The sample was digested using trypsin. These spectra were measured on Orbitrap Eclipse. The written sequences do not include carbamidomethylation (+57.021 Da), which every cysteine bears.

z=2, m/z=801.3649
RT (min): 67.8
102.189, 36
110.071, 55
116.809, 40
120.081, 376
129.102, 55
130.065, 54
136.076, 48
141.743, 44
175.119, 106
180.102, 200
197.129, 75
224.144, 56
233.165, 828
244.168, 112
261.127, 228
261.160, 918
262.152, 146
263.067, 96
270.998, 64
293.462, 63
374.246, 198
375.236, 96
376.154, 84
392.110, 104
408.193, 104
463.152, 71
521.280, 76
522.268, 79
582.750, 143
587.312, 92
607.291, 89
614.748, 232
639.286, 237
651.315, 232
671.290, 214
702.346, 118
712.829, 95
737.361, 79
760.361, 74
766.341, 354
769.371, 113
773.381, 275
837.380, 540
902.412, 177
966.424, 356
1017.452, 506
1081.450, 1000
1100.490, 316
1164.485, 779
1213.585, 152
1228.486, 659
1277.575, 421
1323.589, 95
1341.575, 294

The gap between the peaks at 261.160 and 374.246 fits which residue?
Gap 113.086: leucine or isoleucine (L/I), residue mass 113.084.

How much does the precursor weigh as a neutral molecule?
1600.715 Da, found by subtracting 1.00728 from the m/z and multiplying the difference by 2.

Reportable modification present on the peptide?
Yes, it has oxidation on M4 and oxidation on M10.

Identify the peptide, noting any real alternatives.
LFIM[Oxidation]DEADEM[Oxidation]LSR
Confidence: 99%

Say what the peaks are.
175.119 (y1+) | 262.152 (y2+) | 375.236 (y3+) | 522.268 (y4+) | 651.315 (y5+) | 766.341 (y6+) | 837.380 (y7+) | 966.424 (y8+) | 1081.450 (y9+) | 1228.486 (y10+) | 614.748 (y10++) | 1341.575 (y11+) | 671.290 (y11++) | 261.160 (b2+) | 374.246 (b3+) | 521.280 (b4+) | 587.312 (y5-CH4SO+) | 702.346 (y6-CH4SO+) | 773.381 (y7-CH4SO+) | 1017.452 (y9-CH4SO+) | 1164.485 (y10-CH4SO+) | 582.750 (y10-CH4SO++) | 1277.575 (y11-CH4SO+) | 639.286 (y11-CH4SO++) | 233.165 (a2+) | 769.371 (parent-CH4SO++) | 261.127 (int. IM[Oxidation]) | 376.154 (int. IM[Oxidation]D) | 408.193 (int. FIM[Oxidation]) | 463.152 (int. M[Oxidation]DEA) | 120.081 (immonium F)